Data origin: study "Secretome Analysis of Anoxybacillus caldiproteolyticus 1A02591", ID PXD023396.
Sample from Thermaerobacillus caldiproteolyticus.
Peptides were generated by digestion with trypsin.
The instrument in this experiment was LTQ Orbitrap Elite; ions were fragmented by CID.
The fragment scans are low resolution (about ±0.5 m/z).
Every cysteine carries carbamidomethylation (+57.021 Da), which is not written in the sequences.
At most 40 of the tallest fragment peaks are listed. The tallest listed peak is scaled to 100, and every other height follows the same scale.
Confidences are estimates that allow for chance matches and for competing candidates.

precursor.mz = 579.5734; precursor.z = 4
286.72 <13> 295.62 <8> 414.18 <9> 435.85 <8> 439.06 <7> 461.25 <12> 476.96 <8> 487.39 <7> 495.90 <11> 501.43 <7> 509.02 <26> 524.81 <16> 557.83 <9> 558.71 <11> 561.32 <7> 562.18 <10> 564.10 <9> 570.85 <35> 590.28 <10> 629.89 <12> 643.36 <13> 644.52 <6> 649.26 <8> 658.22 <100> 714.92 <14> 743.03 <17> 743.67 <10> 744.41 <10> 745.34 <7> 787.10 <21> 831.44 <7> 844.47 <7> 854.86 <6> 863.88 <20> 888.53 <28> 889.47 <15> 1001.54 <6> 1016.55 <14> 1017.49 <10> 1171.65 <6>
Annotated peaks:
461.25	y4
590.28	y5
295.62	y5++
1016.55	y9
509.02	y9++
658.22	y12++
439.06	y12+++
476.96	y13+++
743.03	y14++
495.90	y14+++
524.81	y15+++
558.71	y16+++
643.36	b5
744.41	b6
831.44	b7
888.53	b8
1001.54	b9
501.43	b9++
1171.65	b11
863.88	b16++
644.52	b5 isotope
889.47	b8 isotope
1017.49	y9 isotope
Top candidate: IRFPETSGIGIKPISEEGTKR
ID confidence: 90%
Not ruled out: none close
Modified residues: none; Monoisotopic mass: 2314.2645 Da; Mass error: -0.0 ppm; Explained intensity: 66%; Cleavages seen: 9 of 20; Source protein: Isocitrate dehydrogenase [NADP] (HNR31_000536, A0A7V9Z4B3); Residues: 179-199; Order not shown by the fragments: I1-E5, G10-I11, P13-E16, G18-R21